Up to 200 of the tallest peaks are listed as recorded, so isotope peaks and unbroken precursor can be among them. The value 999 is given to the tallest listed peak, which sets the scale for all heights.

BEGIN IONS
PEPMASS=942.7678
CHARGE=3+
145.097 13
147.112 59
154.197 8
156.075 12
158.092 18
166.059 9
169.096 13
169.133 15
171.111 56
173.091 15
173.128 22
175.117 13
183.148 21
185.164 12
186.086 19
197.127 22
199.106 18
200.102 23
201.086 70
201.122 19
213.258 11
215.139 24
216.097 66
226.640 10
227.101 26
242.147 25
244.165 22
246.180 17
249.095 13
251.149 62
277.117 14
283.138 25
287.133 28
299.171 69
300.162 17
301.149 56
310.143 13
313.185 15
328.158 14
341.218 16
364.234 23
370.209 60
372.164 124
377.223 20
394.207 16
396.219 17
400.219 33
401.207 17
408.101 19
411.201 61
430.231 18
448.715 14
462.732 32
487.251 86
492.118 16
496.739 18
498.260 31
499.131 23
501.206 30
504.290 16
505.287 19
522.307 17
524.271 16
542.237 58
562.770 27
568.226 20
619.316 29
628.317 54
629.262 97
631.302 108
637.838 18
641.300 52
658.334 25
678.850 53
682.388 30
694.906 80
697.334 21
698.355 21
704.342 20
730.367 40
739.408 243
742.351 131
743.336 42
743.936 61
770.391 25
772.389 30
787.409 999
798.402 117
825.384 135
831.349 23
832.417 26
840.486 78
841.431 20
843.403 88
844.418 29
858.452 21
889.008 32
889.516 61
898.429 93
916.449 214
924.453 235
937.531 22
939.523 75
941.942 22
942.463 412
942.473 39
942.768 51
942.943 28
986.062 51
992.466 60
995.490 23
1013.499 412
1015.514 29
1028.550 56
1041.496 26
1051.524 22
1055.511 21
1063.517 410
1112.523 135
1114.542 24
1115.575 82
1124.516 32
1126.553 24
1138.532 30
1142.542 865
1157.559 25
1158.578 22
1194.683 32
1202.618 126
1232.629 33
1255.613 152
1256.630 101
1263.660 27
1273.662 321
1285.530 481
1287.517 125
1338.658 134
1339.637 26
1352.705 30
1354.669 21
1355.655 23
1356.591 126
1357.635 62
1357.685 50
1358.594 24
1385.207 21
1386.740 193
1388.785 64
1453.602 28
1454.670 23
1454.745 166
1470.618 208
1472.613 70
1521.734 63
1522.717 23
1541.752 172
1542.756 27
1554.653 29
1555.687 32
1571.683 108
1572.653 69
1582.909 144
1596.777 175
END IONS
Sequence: AYHEQLTVAEITNAC[Cysteinyl]FEPANQMVK
Confidence: 90%
Alternative assignments: none found
Elemental formula: C121H188N32O40S3
Calculated monoisotopic mass: 2825.2823 Da
Backbone bonds with an ion: 19 of 23
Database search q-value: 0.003
Species: Homo sapiens
Observed mass: 2825.282 Da
Stretches of unproven order: A1-H3, V8-A9, P18-A19
Peak annotations: 147.11 -> y1, 158.09 -> int(NA-CO), 169.10 -> int(PA), 171.11 -> int(VA), 173.09 -> int(AE-CO), 173.13 -> int(TV-CO), 186.09 -> int(NA), 197.13 -> int(LT-H2O), 199.11 -> int(EP-CO), 201.09 -> int(AE), 201.12 -> int(TV), 215.14 -> int(LT), 216.10 -> int(TN), 227.10 -> int(EP), 242.15 -> int(QL), 246.18 -> y2, 277.12 -> int(FE), 283.14 -> int(PAN), 287.13 -> int(TNA), 372.16 -> b3, 377.22 -> y3, 394.21 -> y7(2+), 400.22 -> int(ITNA), 408.10 -> int(NAC[Cysteinyl]), 462.73 -> b8-H2O(2+), 499.13 -> int(C[Cysteinyl]FE), 501.21 -> b4, 505.29 -> y4, 542.24 -> int(PANQM), 562.77 -> b10-H2O(2+), 619.32 -> y5, 628.32 -> b11(2+), 629.26 -> b5, 641.30 -> int(PANQMV), 678.85 -> b12(2+), 742.35 -> b6, 770.39 -> y7-NH3, 787.41 -> y7, 825.38 -> b7-H2O, 843.40 -> b7, 898.43 -> y8-H2O, 916.45 -> y8, 924.45 -> b8-H2O, 942.77 -> p(3+), 992.47 -> y17(2+), 995.49 -> b9-H2O, 1013.50 -> b9, 1063.52 -> y9, 1114.54 -> a10, 1124.52 -> b10-H2O, 1142.54 -> b10, 1255.61 -> b11, 1285.53 -> y10, 1338.66 -> b12-H2O, 1339.64 -> b12-NH3, 1356.59 -> y11, 1453.60 -> y12-NH3, 1470.62 -> y12, 1541.75 -> b14, 1542.76 -> b14+i, 1554.65 -> y13-NH3, 1571.68 -> y13

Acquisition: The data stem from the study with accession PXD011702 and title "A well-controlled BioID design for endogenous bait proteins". The sample derives from Homo sapiens. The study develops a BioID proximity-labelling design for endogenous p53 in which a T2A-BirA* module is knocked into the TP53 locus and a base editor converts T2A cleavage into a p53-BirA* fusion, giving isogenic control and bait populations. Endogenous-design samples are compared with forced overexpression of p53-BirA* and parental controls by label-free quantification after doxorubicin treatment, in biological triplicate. Experimental condition: strain: HCT116; material: cells; treatment: doxorubicin and biotin; dose: doxorubicin 1 µM; biotin 50 µM; time: 24 h; medium: McCoy's 5A with dialyzed FBS; extract: streptavidin enrichment of biotinylated proteins. Cleavage enzyme: trypsin. Which instrument? Q Exactive. Fragment m/z values are singly charged equivalents where a charge could be assigned, and as recorded otherwise.